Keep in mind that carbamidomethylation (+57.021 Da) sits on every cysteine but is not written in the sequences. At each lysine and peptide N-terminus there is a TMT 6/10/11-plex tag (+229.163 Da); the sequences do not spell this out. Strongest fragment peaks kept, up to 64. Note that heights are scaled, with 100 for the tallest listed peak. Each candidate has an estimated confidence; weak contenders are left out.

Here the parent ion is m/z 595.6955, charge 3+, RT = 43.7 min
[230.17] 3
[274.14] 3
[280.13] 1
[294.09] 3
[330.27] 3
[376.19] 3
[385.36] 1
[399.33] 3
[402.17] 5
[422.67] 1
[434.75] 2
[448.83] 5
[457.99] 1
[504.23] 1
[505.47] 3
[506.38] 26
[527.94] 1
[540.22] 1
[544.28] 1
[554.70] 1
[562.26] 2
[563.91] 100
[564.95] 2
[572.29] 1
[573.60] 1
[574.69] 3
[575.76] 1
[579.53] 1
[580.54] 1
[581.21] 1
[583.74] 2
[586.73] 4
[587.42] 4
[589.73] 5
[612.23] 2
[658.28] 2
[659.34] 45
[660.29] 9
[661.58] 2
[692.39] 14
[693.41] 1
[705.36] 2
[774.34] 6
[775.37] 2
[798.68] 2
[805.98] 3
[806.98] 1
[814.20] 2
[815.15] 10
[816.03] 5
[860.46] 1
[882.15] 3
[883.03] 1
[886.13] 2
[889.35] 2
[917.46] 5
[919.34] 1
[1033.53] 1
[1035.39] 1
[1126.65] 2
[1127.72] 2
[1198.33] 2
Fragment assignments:
* 294.09 = b1 2+
* 330.27 = y4 2+
* 376.19 = y1
* 399.33 = b3 2+
* 448.83 = b4 2+
* 506.38 = b5 2+
* 563.91 = b6 2+
* 587.42 = b1
* 589.73 = precursor-H2O 3+
* 659.34 = y4
* 660.29 = y4 isotope
* 774.34 = y5
* 775.37 = y5 isotope
* 889.35 = y6
* 1126.65 = b6
* 1127.72 = b6 isotope
Peptide: KPLVDDPGEK (99%)
Modifications: only the fixed ones; Molecular formula: C72[13C]12H140N15[15N]3O23; Monoisotopic mass: 1784.0652 Da; Share of listed intensity explained: 67%; Bonds covered: 6 of 9; Measured neutral mass: 1784.065 Da; Order taken from the database: P2-L3, P7-E9

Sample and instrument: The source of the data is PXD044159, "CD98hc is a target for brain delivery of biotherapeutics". The sample was prepared from Homo sapiens. The digesting enzyme was trypsin. The instrument was Orbitrap Fusion, and the fragmentation method was CID. Fragments were measured at unit resolution, so match them within 0.5 m/z.